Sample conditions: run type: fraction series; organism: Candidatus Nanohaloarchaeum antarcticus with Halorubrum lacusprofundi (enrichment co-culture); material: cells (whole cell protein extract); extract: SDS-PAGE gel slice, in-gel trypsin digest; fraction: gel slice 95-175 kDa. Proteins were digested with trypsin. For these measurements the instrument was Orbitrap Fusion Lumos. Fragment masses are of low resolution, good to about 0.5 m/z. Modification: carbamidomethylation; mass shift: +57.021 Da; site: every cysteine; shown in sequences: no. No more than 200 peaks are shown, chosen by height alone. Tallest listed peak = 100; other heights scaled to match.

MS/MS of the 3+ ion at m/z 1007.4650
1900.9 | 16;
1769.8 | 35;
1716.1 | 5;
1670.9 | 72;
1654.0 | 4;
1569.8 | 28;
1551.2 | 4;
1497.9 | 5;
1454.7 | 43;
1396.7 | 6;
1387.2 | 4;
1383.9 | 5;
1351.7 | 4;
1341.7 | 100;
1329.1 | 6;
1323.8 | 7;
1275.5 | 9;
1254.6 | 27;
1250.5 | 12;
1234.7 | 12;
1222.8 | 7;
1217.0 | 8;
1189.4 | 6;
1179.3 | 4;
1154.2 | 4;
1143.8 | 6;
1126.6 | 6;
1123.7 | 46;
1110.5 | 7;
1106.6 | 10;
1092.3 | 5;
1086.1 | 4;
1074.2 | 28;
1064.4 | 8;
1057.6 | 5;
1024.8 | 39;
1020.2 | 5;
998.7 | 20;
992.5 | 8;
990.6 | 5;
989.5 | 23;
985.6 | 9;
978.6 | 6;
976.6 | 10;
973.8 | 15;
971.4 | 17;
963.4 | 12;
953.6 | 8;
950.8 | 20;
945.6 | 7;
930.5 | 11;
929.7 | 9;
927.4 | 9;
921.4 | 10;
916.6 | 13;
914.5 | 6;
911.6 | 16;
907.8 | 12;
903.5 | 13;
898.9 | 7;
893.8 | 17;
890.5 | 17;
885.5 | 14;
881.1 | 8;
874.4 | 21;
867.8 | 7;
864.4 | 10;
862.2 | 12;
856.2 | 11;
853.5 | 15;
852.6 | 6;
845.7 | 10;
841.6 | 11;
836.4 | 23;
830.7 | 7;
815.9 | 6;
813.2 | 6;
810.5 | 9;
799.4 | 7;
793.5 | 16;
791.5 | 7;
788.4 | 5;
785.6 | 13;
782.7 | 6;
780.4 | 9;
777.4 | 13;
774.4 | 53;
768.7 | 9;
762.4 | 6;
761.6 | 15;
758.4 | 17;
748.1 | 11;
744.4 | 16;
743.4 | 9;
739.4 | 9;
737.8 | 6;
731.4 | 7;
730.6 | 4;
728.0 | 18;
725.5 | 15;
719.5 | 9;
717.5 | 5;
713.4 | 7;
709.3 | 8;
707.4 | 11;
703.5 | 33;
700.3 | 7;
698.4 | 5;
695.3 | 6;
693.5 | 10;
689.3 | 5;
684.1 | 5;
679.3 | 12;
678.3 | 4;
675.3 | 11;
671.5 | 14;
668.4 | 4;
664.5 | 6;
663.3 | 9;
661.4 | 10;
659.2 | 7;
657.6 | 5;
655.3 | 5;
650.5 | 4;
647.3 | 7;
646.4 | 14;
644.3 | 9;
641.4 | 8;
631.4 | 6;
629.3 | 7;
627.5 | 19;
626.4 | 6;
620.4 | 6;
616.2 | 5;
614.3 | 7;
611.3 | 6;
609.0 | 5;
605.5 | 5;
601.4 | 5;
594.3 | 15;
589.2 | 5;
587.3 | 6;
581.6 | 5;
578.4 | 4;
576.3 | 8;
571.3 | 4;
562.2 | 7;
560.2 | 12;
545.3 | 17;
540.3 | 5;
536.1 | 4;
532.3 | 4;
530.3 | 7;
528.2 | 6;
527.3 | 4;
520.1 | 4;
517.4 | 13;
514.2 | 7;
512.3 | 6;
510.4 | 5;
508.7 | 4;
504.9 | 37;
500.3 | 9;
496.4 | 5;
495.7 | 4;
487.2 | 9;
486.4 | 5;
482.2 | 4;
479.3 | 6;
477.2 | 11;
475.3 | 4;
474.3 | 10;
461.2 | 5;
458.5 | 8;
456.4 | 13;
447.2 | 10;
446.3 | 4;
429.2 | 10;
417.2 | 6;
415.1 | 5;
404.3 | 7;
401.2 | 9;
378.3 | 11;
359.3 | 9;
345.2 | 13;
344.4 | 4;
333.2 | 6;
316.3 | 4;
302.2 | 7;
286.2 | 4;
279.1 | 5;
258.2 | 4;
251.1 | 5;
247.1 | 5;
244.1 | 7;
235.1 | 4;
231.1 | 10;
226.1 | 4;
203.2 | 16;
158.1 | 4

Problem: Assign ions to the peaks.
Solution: 203.2 a2, 231.1 b2, 333.2 y3, 345.2 b3, 404.3 y4, 456.4 y9^2+ or b4-H2O, 474.3 b4, 475.3 b4 iso1, 500.3 y5-NH3, 504.9 y10^2+, 517.4 y5, 571.3 b5-H2O, 589.2 b5, 646.4 y6 or b6, 671.5 y13^2+, 703.5 y7, 728.0 y14^2+, 758.4 b7-NH3, 774.4 y8, 785.6 y15^2+, 836.4 y16^2+, 874.4 b8, 885.5 y17^2+, 911.6 y9, 1024.8 y19^2+, 1074.2 y20^2+, 1106.6 y11-NH3, 1123.7 y11 or y21^2+, 1217.0 y23^2+, 1254.6 y12, 1341.7 y13, 1454.7 y14, 1569.8 y15, 1670.9 y16, 1769.8 y17, 1900.9 y18

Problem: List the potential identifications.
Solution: MVNEDGEVVFMVTDISMDPHAGEIATGR
Posterior probability: 99%

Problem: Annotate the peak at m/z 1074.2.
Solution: Ion: y20^2+. m/z: 1074.2. Corresponds to the last 20 residues (VFMVTDISMDPHAGEIATGR), charge 2+.